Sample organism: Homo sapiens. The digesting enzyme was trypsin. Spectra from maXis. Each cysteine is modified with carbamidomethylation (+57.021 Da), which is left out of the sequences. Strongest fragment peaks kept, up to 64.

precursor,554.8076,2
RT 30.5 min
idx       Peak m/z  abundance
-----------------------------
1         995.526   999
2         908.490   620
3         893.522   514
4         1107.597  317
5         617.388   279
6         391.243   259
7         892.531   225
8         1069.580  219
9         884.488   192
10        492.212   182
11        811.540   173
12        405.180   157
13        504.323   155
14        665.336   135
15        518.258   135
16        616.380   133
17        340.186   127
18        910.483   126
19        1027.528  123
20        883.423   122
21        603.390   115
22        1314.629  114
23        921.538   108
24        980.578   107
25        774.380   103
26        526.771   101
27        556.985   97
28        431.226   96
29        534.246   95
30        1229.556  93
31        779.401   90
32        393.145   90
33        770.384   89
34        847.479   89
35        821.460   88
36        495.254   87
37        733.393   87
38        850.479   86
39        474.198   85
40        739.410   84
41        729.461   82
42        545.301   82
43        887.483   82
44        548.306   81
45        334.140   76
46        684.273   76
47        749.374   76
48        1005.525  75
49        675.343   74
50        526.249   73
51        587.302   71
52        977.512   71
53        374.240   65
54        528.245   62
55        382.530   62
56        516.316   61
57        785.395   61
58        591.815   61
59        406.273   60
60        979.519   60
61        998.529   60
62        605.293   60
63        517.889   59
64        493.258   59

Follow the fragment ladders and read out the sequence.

Precursor at m/z 554.8076 and 2+, hence neutral mass 1107.601 Da.

The y ladder begins at 19.018 (water plus a proton) and is read from the C-terminus:
y ion 391.243: +372.225 = a gap that this step does not resolve
y ion 504.323: +113.080 = L/I
y ion 603.390: +99.067 = V
y ion 821.460: +218.070 = maybe A + M(+15.99), or M + S; order not shown
y ion 908.490: +87.030 = S
y ion 995.526: +87.036 = S
Spacing between the final y ion and MH+: 113.08 = L/I

That gives LSS<gap 218.070>VL<gap 372.225>; these steps do not settle the rest. Mass does not tell L from I, so L stands for either.

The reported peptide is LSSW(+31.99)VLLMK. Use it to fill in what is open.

- W(+31.99): calculated 218.069, observed 218.070
- LMK: calculated 372.220, observed 372.225
Total: 1107.600 Da calculated, 1107.601 Da from the precursor.

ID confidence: 0.90
Assigned peaks: 995.526: y8; 908.490: y7; 391.243: y3; 492.212: SSW(+31.99)V internal; 405.180: SW(+31.99)V internal; 504.323: y4; 518.258: SW(+31.99)VL internal; 603.390: y5; 431.226: W(+31.99)VL internal; 821.460: y6; 977.512: y8-H2O; 605.293: b5